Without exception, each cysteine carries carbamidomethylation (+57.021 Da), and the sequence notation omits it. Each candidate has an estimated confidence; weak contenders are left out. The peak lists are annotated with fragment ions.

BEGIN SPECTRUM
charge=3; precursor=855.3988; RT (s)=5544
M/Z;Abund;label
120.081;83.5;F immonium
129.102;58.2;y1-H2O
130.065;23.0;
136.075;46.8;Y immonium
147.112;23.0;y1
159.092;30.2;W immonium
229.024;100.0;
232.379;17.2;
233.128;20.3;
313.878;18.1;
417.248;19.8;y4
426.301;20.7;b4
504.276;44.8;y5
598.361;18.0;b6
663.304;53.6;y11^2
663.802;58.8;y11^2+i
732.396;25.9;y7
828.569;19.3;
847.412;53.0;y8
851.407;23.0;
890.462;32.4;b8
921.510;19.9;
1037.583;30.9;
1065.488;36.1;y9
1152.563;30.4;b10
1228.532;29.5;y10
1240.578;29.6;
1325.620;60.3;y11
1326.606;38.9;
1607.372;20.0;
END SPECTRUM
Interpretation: KILAGDYEFDSPYW[+31.9898]DDISQAAK
P(correct): 90%
Elemental formula: C116H166N26O40 | Calculated monoisotopic mass: 2563.1755 Da | Mass error: -0.3 ppm | Share of listed intensity explained: 67% | Bonds covered: 12 of 21 | Protein match: CaM kinase-like vesicle-associated protein (CAMKV, Q8NCB2) | Taxon: Homo sapiens | Precursor neutral mass: 2563.175 Da

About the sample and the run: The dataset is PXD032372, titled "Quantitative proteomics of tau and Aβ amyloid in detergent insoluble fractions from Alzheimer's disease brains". organism=Homo sapiens. Experimental condition: material: frontal cortex; clinical group: Alzheimer's disease. The enzyme used for digestion was trypsin. Fragmentation: HCD; instrument: Orbitrap Eclipse.